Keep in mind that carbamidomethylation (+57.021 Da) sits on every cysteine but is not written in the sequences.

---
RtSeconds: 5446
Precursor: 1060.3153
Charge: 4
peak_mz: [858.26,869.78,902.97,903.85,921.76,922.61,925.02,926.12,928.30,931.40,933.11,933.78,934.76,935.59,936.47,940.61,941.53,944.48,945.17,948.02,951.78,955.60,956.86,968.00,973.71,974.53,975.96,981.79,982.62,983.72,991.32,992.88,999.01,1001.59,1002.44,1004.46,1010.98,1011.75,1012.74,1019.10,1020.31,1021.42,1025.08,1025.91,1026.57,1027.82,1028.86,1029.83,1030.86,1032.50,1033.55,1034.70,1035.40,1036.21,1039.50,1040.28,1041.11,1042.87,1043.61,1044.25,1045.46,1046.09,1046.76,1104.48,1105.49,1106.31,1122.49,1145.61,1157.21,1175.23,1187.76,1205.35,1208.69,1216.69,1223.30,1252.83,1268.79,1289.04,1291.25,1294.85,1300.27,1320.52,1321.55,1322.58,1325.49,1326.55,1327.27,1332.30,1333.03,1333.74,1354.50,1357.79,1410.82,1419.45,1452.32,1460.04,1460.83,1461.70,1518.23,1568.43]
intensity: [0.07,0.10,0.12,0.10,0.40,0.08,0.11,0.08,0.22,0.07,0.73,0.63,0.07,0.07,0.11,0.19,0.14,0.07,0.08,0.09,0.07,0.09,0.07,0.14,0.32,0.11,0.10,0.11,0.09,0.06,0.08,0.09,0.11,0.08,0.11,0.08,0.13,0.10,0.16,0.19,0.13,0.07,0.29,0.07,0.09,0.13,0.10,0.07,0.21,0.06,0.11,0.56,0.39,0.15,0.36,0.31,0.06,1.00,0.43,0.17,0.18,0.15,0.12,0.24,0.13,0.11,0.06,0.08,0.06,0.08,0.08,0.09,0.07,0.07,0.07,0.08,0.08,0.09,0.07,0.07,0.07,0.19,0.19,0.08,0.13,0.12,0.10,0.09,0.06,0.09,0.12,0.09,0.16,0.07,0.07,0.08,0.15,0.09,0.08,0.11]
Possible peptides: {"ARQLTVQMMQNPQILAALQERLDGLVDTPTGYIESLPK": 0.90}
Molecular formula: C185H309N51O58S2 | Calculated mass: 4237.2239 Da | Bond coverage: 6 of 37 | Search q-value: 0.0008 | Measured neutral mass: 4237.232 Da
What each peak is:
928.30 b8
973.71 b26^3
1004.46 b18^2
1104.48 y10
1105.49 y10 13C
1205.35 y11
1300.27 y24^2
1320.52 y12
1321.55 y12 13C

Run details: Protease: trypsin. Fragmentation technique: CID. Fragment tolerance: 0.5 m/z.